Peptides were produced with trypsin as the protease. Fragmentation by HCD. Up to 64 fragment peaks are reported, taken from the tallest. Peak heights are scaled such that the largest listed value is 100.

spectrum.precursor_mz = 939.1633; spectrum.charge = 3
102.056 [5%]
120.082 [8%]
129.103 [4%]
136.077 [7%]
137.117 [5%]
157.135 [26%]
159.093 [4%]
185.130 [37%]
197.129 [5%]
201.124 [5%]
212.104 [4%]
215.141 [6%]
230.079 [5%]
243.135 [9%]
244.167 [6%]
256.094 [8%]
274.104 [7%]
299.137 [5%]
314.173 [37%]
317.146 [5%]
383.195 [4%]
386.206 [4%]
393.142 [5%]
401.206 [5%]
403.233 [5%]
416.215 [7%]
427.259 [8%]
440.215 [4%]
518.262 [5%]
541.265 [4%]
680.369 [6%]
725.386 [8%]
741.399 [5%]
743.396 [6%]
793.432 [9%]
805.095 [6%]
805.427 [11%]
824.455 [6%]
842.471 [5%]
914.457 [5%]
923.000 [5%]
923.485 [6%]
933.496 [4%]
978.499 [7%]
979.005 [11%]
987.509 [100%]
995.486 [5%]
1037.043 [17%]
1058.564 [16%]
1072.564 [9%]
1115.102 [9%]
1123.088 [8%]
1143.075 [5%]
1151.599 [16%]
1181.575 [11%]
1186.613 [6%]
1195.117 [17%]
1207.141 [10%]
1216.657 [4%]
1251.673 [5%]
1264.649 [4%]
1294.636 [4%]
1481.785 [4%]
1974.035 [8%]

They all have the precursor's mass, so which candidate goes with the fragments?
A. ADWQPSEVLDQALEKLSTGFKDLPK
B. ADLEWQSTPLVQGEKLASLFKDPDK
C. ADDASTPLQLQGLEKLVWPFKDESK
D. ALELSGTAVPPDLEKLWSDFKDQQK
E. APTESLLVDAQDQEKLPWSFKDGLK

D - ALELSGTAVPPDLEKLWSDFKDQQK. The b and y ion matches total 1 for A, 0 for B, 0 for C, 19 for D and 0 for E.

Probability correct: 99%
Fragment ions:
y(3)	403.233
y(4)	518.262
y(6)	793.432
y(8)	995.486
y(9)	1181.575
y(10)	1294.636
y(16)	1974.035
y(16)++	987.509
y(17)++	1037.043
y(18)++	1072.564
y(19)++	1123.088
y(21)++	1195.117
y(22)++	1251.673
b(2)	185.130
b(3)	314.173
b(4)	427.259
b(8)	743.396
b(9)	842.471
b(12)	1151.599
b(22)++	1207.141
y(1)-H2O	129.103
y(3)-NH3	386.206
y(16)-H2O++	978.499
y(16)-NH3++	979.005
y(20)-NH3++	1143.075
y(21)-NH3++	1186.613
b(8)-H2O	725.386
b(9)-H2O	824.455
a(2)	157.135
precursor-NH3+++	933.496
int. VP	197.129
int. LS	201.124
int. LE-CO	215.141
int. LE	243.135
int. SGTA	317.146
int. PPDLEK	680.369
Imm-E	102.056
Imm-F	120.082
Imm-W	159.093